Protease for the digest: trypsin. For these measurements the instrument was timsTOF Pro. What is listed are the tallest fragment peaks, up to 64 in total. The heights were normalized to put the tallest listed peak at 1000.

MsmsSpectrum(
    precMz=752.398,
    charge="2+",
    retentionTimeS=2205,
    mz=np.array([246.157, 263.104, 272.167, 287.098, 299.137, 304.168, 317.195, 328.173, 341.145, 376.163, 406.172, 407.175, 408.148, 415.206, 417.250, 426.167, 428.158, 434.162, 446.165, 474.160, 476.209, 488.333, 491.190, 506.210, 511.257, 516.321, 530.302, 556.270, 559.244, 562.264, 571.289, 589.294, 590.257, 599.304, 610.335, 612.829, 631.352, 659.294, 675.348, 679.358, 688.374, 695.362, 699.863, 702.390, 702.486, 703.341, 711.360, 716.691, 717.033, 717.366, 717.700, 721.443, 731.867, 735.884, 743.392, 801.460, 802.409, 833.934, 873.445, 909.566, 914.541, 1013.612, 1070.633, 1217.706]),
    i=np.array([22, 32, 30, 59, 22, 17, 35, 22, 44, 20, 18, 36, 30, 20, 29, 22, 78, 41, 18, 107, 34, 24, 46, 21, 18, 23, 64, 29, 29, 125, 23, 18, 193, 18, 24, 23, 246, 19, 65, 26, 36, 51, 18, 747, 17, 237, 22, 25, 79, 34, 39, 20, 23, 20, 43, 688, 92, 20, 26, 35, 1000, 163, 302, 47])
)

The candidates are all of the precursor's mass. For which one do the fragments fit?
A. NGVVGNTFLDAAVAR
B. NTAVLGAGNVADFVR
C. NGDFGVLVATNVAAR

C fits best. Counting the matched b and y ions gives 1 for A, 0 for B and 17 for C.

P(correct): 99%
Ions assigned: y2+ = 246.157, int(DF) = 263.104, b3+ = 287.098, int(FGV) = 304.168, y3+ = 317.195, a4+ = 406.172, int(FGVL) = 417.250, b4+ = 434.162, b5-NH3+ = 474.160, b5+ = 491.190, y5+ = 530.302, a6+ = 562.264, b6+ = 590.257, y6+ = 631.352, a7+ = 675.348, y7+ = 702.390, b7+ = 703.341, prec-H2O++ = 743.392, y8+ = 801.460, b8+ = 802.409, b9+ = 873.445, y9+ = 914.541, y10+ = 1013.612, y11+ = 1070.633, y12+ = 1217.706